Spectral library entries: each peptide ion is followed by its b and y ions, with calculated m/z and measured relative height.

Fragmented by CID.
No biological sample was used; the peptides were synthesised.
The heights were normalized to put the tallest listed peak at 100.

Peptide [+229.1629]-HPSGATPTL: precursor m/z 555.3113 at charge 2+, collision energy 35
233.150: 5 y2
330.202: 56 y3
340.190: 2 b5++
367.229: 14 b1
390.714: 9 b6++
431.250: 10 y4
439.240: 5 b7++
464.282: 1 b2
489.764: 30 b8++
502.287: 2 y5
608.335: 2 b4
679.372: 16 b5
743.393: 10 y8
780.420: 100 b6

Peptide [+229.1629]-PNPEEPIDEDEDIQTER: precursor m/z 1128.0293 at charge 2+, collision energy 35
405.209: 1 y3
441.266: 32 b2
533.268: 4 y4
538.319: 2 b3
646.352: 81 y5
667.361: 33 b4
681.805: 1 y11++
761.379: 16 y6
794.852: 4 y13++
796.404: 100 b5
859.374: 1 y14++
890.421: 56 y7
893.457: 4 b6
907.900: 2 y15++
1005.448: 16 y8
1006.541: 22 b7
1121.568: 7 b8
1134.491: 15 y9
1249.518: 11 y10
1250.610: 17 b9
1362.602: 1 y11
1365.637: 47 b10
1459.655: 71 y12
1494.680: 9 b11
1588.697: 17 y13
1609.707: 51 b12
1717.740: 2 y14
1722.791: 7 b13
1814.793: 28 y15
1850.849: 3 b14
1928.836: 3 y16

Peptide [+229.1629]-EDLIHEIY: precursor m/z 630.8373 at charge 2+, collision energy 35
419.237: 18 b5++
474.240: 4 b2
483.758: 100 b6++
540.300: 54 b7++
561.267: 4 y4
587.324: 3 b3
700.408: 13 b4
837.467: 6 b5
966.509: 2 b6

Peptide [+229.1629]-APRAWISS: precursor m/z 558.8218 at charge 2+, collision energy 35
193.082: 10 y2
301.207: 40 b1
313.203: 10 b4++
398.260: 38 b2
406.242: 58 b5++
408.722: 2 y7++
462.784: 50 b6++
492.245: 40 y4
506.301: 100 b7++
625.398: 5 b4
811.478: 15 b5
816.436: 85 y7
924.562: 18 b6

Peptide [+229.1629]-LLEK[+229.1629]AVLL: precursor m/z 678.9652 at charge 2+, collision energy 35
343.254: 8 b1
456.338: 5 b2
471.823: 13 b4++
507.342: 52 b5++
556.876: 90 b6++
585.381: 9 b3
613.418: 100 b7++
772.549: 9 y5
901.592: 6 y6
942.639: 1 b4
1013.676: 2 b5
1014.676: 12 y7
1112.744: 1 b6

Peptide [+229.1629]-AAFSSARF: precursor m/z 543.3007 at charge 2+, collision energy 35
166.086: 2 y1
301.207: 18 b1
322.187: 2 y2
372.244: 17 b2
393.224: 3 y3
460.761: 100 b7++
480.257: 4 y4
519.313: 29 b3
567.289: 11 y5
606.345: 20 b4
693.377: 24 b5
714.357: 18 y6
764.414: 29 b6
785.394: 31 y7